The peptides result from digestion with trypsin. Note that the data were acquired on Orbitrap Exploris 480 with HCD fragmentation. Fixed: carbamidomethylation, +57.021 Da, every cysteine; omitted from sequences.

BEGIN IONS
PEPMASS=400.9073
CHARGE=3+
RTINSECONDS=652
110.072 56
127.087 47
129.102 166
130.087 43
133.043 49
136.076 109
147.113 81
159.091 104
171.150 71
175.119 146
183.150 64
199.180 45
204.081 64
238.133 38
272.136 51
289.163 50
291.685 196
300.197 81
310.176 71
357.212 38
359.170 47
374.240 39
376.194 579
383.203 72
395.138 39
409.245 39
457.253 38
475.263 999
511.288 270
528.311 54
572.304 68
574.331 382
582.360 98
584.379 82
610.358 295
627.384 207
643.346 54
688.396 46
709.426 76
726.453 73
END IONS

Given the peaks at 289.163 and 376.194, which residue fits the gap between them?
Delta = 87.031; match: serine (S) (residue mass 87.032).

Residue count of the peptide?
It contains 10 residues.

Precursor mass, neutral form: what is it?
1199.700 Da, which is the difference m/z − 1.00728 multiplied by 3.

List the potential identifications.
KVEK[+43.0058]VVVSNR
Match probability: 0.90
Runners-up: none close

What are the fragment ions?
175.119	y1
238.133	y4(2+)
272.136	y2-NH3
289.163	y2
357.212	b3
359.170	y3-NH3
376.194	y3
457.253	y4-H2O
475.263	y4
511.288	b4-NH3
528.311	b4
574.331	y5
610.358	b5-NH3
627.384	b5
709.426	b6-NH3
726.453	b6